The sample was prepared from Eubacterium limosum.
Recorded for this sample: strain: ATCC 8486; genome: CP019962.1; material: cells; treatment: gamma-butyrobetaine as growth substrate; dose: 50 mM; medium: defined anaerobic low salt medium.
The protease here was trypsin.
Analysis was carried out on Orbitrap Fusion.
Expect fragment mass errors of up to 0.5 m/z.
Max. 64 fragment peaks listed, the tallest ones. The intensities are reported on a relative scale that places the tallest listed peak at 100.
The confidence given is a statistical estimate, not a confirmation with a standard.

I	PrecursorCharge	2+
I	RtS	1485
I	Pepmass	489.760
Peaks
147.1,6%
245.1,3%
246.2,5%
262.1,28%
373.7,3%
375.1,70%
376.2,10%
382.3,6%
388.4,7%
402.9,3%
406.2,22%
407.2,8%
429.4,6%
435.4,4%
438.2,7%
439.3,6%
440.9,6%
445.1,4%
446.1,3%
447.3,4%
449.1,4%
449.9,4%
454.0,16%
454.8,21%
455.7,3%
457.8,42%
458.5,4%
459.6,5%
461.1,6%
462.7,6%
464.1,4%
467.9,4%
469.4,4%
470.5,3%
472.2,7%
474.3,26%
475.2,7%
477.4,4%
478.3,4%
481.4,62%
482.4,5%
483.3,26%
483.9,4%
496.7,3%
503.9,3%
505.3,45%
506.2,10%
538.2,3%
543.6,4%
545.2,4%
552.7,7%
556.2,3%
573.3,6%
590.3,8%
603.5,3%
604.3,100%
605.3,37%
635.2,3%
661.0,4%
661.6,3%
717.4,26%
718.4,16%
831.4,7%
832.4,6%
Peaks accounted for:
* 147.1 = y1+ +K
* 246.2 = y2+ +V
* 406.2 = y3+ +C[+57.0215]
* 505.3 = y4+ +V
* 604.3 = y5+ +V
* 717.4 = y6+ +I
* 831.4 = y7+ +N
* 262.1 = b2+ +M[+15.9949]N
* 375.1 = b3+ +I
* 474.3 = b4+ +V
* 573.3 = b5+ +V
* 832.4 = b7+ +C[+57.0215]V
* 245.1 = b2-NH3+
* 556.2 = b5-NH3+
* 376.2 = b3+ iso1
* 407.2 = y3+ iso1
* 475.2 = b4+ iso1
* 506.2 = y4+ iso1
* 605.3 = y5+ iso1
Top candidate: M[+15.9949]NIVVC[+57.0215]VK
Conf.: 99%
Modifications: oxidation on M1 and carbamidomethylation on C6 | Formula: C41H75N11O12S2 | Monoisotopic mass: 977.5038 Da | Share of listed intensity explained: 54% | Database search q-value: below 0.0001 | Measured neutral mass: 977.505 Da | Order not shown by the fragments: none